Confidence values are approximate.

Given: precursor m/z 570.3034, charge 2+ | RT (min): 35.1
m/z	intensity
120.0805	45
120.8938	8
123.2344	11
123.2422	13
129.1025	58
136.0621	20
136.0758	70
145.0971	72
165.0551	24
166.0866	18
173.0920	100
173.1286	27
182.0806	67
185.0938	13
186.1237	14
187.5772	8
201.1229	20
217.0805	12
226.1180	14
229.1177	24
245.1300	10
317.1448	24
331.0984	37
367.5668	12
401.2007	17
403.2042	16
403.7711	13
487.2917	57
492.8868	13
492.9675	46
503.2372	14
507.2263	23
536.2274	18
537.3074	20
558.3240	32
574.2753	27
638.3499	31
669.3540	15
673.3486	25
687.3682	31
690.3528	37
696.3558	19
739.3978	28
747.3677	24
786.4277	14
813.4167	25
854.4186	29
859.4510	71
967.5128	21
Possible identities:
1. TALDTTGKAVY: 99%
Formula: C50H82N12O18; Theoretical neutral mass: 1138.5870 Da; Error: +4.6 ppm; Protein: Disco-interacting protein 2 homolog A (DIP2A, Q14689); Protein positions: 353-363; Protein's organism: Homo sapiens; Order not fixed by the main ion series: T1-A2, G7-A9
Marked peaks: 136.08 -> immonium Y; 145.10 -> a2; 173.09 -> b2; 182.08 -> y1; 401.20 -> b4; 537.31 -> y5; 638.35 -> y6; 739.40 -> y7; 854.42 -> y8; 859.45 -> b9; 967.51 -> y9

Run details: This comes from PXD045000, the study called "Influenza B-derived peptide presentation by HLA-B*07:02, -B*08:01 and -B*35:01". Source organism: Homo sapiens. Recorded for this sample: strain: C1R.B*35:01; material: B-lymphoblastoid cells; genotype: transfected with HLA-B*35:01; treatment: uninfected; extract: HLA class I peptides immunopurified with W6/32 antibody; fraction: pool 2. Note that the peptides were measured with no protease digestion. The peptides were measured on Q Exactive.